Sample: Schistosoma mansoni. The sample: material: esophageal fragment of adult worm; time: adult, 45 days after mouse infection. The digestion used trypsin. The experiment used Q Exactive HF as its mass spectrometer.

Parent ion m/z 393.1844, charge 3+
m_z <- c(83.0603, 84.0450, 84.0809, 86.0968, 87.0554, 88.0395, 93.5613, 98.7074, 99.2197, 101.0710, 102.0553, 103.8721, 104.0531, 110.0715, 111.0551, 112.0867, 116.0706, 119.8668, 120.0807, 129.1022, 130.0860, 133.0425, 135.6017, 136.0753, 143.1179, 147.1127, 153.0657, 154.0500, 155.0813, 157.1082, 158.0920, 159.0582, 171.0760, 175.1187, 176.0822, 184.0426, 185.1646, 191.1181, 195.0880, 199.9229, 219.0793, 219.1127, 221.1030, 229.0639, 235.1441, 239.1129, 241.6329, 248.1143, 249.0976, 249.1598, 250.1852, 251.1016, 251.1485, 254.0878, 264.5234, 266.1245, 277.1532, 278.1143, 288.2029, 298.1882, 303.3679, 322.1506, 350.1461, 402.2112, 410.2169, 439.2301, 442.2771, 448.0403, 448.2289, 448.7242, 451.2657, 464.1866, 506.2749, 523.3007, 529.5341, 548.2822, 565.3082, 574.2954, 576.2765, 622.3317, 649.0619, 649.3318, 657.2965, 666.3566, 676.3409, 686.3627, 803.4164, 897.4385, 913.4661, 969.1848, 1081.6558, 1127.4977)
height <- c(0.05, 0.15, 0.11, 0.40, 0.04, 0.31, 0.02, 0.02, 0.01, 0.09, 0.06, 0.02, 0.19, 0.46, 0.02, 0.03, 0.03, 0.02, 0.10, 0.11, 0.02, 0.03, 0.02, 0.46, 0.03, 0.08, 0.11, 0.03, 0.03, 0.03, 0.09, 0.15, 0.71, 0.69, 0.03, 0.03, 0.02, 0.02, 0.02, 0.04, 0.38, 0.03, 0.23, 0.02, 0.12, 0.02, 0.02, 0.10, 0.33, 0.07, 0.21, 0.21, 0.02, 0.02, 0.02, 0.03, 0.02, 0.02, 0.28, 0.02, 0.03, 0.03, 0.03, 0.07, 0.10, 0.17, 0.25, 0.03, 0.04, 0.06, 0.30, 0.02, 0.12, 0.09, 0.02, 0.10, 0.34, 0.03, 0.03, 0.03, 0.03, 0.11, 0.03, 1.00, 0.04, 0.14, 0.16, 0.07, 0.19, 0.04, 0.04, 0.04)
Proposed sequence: DMQHTNYLR
Confidence: 99%
Monoisotopic mass: 1176.5346 Da
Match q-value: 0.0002
Measured neutral mass: 1176.531 Da
Ion assignments:
m/z 666.3566: y5
m/z 175.1187: y1
m/z 136.0753: imm Y
m/z 110.0715: imm H
m/z 86.0968: imm L/I
m/z 219.0793: a2
m/z 565.3082: y4
m/z 88.0395: a1
m/z 451.2657: y3
m/z 288.2029: y2
m/z 221.1030: HT-18 internal
m/z 913.4661: y7-18
m/z 104.0531: imm M
m/z 803.4164: y6
m/z 84.0450: imm Q-17
m/z 649.3318: y5-17
m/z 548.2822: y4-17
m/z 101.0710: imm Q
m/z 158.0920: y1-17
m/z 402.2112: y6^2+
m/z 249.1598: YL-28 internal
m/z 87.0554: imm N
m/z 266.1245: QH internal
m/z 112.0867: imm R-17
m/z 157.1082: y1-18
m/z 278.1143: NY internal
m/z 277.1532: YL internal
m/z 229.0639: b2-18
m/z 239.1129: HT internal